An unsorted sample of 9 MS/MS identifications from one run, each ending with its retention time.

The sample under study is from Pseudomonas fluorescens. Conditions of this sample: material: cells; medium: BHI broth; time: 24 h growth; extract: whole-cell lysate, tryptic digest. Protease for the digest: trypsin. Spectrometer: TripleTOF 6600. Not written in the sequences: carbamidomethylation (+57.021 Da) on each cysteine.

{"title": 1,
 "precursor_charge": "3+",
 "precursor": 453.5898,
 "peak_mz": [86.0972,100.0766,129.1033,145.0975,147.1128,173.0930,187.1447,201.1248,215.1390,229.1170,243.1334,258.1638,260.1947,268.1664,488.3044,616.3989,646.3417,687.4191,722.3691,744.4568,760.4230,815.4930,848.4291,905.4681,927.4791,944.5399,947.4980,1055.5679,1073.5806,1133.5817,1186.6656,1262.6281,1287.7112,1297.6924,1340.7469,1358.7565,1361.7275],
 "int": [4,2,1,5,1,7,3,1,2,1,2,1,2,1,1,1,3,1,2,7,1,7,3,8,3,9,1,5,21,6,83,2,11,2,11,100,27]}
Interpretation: ATLEEAGAKVELK 0.99
Explained peaks:
86.0972 → imm. L/I
129.1033 → y1-H2O
145.0975 → a2
147.1128 → y1
173.0930 → b2
187.1447 → internal TL-CO
201.1248 → internal VE-CO
215.1390 → internal TL
229.1170 → internal VE
243.1334 → internal LE
260.1947 → y2
268.1664 → b3-H2O
488.3044 → y4
616.3989 → y5
744.4568 → y7
815.4930 → y8
944.5399 → y9
1055.5679 → y10-H2O
1073.5806 → y10
1186.6656 → y11
1287.7112 → y12
1358.7565 → parent
RT: 52.5 min

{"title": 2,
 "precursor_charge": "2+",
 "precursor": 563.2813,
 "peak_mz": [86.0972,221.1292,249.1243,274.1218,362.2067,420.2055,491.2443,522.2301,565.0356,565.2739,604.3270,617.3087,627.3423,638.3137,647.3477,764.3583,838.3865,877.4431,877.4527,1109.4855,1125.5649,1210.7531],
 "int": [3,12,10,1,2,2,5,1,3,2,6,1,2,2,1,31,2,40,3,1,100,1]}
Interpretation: TFICIADASK 0.99
Explained peaks:
86.0972 → imm. L/I
221.1292 → a2
249.1243 → b2
274.1218 → internal IC
362.2067 → b3
420.2055 → y4
491.2443 → y5
522.2301 → b4
604.3270 → y6
617.3087 → b5-H2O
764.3583 → y7
877.4431 → y8
RT: 61.0 min

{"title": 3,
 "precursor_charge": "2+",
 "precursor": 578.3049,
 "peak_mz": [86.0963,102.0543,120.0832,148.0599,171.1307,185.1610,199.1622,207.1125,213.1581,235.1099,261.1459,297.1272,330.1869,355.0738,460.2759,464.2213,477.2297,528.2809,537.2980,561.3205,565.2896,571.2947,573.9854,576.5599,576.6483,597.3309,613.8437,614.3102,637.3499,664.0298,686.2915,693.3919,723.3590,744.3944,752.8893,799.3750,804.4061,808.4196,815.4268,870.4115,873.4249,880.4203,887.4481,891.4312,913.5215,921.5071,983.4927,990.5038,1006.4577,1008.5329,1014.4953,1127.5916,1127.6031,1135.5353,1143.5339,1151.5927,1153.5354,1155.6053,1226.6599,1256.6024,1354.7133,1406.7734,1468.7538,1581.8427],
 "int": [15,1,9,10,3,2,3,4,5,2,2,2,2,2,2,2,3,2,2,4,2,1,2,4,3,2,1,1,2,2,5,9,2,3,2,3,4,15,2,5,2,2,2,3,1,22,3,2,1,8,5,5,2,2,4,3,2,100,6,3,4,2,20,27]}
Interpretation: FSLDGVNYIK 0.99
Explained peaks:
86.0963 → imm. L/I
120.0832 → imm. F
207.1125 → a2
235.1099 → b2
330.1869 → b3-H2O
537.2980 → y4
693.3919 → y6
808.4196 → y7
921.5071 → y8
1008.5329 → y9
1155.6053 → parent
RT: 74.3 min

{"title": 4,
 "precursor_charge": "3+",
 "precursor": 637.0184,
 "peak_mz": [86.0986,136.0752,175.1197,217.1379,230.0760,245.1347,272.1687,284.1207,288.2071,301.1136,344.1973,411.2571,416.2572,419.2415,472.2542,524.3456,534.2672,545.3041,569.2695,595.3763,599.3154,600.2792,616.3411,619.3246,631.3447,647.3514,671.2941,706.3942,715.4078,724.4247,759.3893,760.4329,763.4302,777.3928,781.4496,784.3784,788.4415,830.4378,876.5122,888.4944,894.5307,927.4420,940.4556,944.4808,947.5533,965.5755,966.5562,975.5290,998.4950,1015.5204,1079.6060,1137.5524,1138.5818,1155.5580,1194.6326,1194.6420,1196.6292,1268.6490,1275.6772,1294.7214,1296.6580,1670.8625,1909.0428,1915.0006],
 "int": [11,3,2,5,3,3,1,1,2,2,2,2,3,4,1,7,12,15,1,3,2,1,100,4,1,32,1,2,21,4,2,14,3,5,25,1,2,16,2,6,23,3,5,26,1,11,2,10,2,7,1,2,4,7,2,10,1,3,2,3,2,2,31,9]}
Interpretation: TPVLLAEGLANDVAEQLR 0.99
Explained peaks:
86.0986 → imm. L/I
175.1197 → y1
230.0760 → internal ND
288.2071 → y2
301.1136 → internal AND
411.2571 → b4
416.2572 → y3
524.3456 → b5
545.3041 → y4
595.3763 → b6
599.3154 → y5-NH3
616.3411 → y5
631.3447 → parent-NH3^3+
715.4078 → y6
724.4247 → b7
763.4302 → b8-H2O
781.4496 → b8
830.4378 → y7
876.5122 → b9-H2O
894.5307 → b9
927.4420 → y8-NH3
944.4808 → y8
947.5533 → b10-H2O
965.5755 → b10
998.4950 → y9-NH3
1015.5204 → y9
1079.6060 → b11
1194.6326 → b12
1275.6772 → b13-H2O
1296.6580 → y12-H2O
1909.0428 → parent
RT: 104.8 min

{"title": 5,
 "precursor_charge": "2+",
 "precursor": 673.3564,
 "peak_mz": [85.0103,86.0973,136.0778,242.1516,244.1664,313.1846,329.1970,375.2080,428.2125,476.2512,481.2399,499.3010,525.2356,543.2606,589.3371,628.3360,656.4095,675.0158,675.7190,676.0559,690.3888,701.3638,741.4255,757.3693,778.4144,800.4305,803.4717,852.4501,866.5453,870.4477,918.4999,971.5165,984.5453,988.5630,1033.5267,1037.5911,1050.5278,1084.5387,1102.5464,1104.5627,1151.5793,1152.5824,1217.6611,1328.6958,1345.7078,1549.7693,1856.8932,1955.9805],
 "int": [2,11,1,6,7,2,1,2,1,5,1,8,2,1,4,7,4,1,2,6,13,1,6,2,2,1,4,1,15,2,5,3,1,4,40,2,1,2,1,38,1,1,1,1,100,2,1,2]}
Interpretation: AGLADDLTLTMPK 0.99
Explained peaks:
86.0973 → imm. L/I
242.1516 → b3
244.1664 → y2
313.1846 → b4
375.2080 → y3
428.2125 → b5
476.2512 → y4
525.2356 → b6-H2O
589.3371 → y5
690.3888 → y6
757.3693 → b8
803.4717 → y7
852.4501 → b9-H2O
870.4477 → b9
918.4999 → y8
971.5165 → b10
1033.5267 → y9
1084.5387 → b11-H2O
1102.5464 → b11
1104.5627 → y10
1217.6611 → y11
1345.7078 → parent
RT: 80.1 min

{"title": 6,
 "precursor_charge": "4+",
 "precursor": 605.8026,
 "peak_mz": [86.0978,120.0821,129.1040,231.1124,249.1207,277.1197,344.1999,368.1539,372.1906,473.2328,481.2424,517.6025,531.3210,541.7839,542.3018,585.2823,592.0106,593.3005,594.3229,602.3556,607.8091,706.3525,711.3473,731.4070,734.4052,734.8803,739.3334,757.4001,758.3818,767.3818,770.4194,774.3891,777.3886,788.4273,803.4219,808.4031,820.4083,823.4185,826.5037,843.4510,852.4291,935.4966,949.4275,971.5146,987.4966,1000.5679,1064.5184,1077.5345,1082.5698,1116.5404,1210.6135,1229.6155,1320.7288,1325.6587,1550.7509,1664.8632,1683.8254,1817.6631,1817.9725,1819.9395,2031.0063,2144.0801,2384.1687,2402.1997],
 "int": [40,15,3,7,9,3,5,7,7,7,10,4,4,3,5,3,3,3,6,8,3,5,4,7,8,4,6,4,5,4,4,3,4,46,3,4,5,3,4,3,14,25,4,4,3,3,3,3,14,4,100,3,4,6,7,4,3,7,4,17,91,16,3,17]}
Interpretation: EFITEHLPQNEFFGEALRDK 0.99
Explained peaks:
86.0978 → imm. L/I
120.0821 → imm. F
129.1040 → y1-H2O
249.1207 → a2
277.1197 → b2
372.1906 → b3-H2O
473.2328 → b4-H2O
481.2424 → internal ITEH
531.3210 → y4
541.7839 → y9^2+
602.3556 → y5
731.4070 → y6
739.3334 → b6-H2O
767.3818 → y13-NH3^2+
770.4194 → y7-H2O
788.4273 → y7
823.4185 → y14-H2O^2+
852.4291 → b7-H2O
935.4966 → y8
1077.5345 → b9-H2O
1082.5698 → y9
1325.6587 → y11
1550.7509 → y13
2031.0063 → y17
2144.0801 → y18
RT: 83.6 min

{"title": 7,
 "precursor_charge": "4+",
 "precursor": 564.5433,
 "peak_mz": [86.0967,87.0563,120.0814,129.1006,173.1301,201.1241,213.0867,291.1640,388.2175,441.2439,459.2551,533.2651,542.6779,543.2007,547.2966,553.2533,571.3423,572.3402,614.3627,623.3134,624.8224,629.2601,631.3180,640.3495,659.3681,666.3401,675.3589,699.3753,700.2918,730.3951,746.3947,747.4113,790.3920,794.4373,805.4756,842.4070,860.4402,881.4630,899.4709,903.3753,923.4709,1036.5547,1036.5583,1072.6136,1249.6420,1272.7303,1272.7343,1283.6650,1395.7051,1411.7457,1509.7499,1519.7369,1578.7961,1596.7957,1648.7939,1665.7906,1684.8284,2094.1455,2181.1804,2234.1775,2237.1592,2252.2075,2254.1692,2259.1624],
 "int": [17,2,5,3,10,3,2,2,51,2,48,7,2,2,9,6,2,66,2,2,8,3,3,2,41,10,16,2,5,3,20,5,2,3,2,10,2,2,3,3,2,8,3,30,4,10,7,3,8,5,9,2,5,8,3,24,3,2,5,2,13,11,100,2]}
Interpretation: ACAHLLKELPDFNSSLAPSGK 0.99
Explained peaks:
86.0967 → imm. L/I
87.0563 → imm. N
120.0814 → imm. F
129.1006 → y1-H2O
201.1241 → internal SL
213.0867 → internal PD
291.1640 → y3
388.2175 → y4
441.2439 → y5-H2O
459.2551 → y5
553.2533 → b5
572.3402 → y6
623.3134 → b17^3+
624.8224 → b11^2+
659.3681 → y7
666.3401 → b6
675.3589 → y19^3+
746.3947 → y8
790.3920 → b14-NH3^2+
794.4373 → b7
842.4070 → b15^2+
860.4402 → y9
923.4709 → b8
1036.5583 → b9
1395.7051 → b12
1509.7499 → b13
1578.7961 → b14-H2O
1596.7957 → b14
1665.7906 → b15-H2O
Likely interfering peptide: ASDAGIKVVNIDNRLDPDVLK/4 at m/z 563.81, with y5 571.3423, y12 1411.7457, y19 2094.1455, y20 2181.1804
RT: 74.1 min

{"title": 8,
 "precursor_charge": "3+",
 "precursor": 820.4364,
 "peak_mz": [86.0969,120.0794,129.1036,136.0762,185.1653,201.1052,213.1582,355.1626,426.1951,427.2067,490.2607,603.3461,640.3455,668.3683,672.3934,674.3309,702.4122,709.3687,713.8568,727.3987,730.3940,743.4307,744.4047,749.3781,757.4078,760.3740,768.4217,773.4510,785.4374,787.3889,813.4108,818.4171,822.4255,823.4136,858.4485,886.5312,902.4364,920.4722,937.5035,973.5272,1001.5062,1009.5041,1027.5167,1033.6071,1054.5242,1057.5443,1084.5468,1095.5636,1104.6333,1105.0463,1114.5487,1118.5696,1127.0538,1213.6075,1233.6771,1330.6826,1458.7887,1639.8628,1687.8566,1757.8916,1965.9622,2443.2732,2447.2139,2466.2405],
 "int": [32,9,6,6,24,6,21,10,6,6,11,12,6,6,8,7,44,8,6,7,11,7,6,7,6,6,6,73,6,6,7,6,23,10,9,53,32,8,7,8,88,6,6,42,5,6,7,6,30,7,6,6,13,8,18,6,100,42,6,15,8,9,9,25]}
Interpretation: M(ox)KQVGNVEVPQEAFLAVLRLDS 0.99
Explained peaks:
86.0969 → imm. L/I
120.0794 → imm. F
185.1653 → internal VL-CO
213.1582 → internal VL
355.1626 → internal PQE
426.1951 → internal PQEA
490.2607 → y4
603.3461 → y5
674.3309 → b6
702.4122 → y6
713.8568 → b13^2+
773.4510 → y7
787.3889 → b14^2+
886.5312 → y8
902.4364 → b8
920.4722 → b17-NH3^2+
937.5035 → b9-CH4SO
1001.5062 → b9
1033.6071 → y9
1104.6333 → y10
1233.6771 → y11
1458.7887 → y13
1757.8916 → b16
RT: 102.8 min

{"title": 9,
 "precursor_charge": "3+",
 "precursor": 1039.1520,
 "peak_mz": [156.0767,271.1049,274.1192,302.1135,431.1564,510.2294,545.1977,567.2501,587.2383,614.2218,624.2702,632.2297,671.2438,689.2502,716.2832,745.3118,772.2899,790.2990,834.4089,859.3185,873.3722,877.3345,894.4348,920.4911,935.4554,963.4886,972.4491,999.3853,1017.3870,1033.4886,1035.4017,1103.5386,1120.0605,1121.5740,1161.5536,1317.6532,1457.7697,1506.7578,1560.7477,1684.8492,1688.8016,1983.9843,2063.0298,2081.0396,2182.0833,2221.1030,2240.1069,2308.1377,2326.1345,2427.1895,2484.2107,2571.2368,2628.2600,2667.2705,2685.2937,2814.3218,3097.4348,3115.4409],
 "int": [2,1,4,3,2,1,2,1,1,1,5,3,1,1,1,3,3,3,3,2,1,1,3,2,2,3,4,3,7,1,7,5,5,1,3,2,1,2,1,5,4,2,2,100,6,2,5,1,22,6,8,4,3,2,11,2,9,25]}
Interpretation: DWEGGSGTSGTPPVVQNERPETPIGGPAADH 0.99
Explained peaks:
156.0767 → y1
271.1049 → y2
274.1192 → a2
302.1135 → b2
431.1564 → b3
510.2294 → y5
545.1977 → b5
567.2501 → y6
614.2218 → b6-H2O
624.2702 → y7
632.2297 → b6
671.2438 → b7-H2O
689.2502 → b7
772.2899 → b8-H2O
790.2990 → b8
834.4089 → y9
859.3185 → b9-H2O
877.3345 → b9
894.4348 → y17^2+
935.4554 → y10
1017.3870 → b11-H2O
1035.4017 → b11
1120.0605 → y22^2+
1161.5536 → y12
1317.6532 → y13
1560.7477 → y15
1688.8016 → y16
1983.9843 → y19
2063.0298 → y20-H2O
2081.0396 → y20
2182.0833 → y21
2221.1030 → y22-H2O
2308.1377 → y23-H2O
2326.1345 → y23
2427.1895 → y24
2484.2107 → y25
2571.2368 → y26
2628.2600 → y27
2667.2705 → y28-H2O
2685.2937 → y28
2814.3218 → y29
3115.4409 → parent
RT: 65.6 min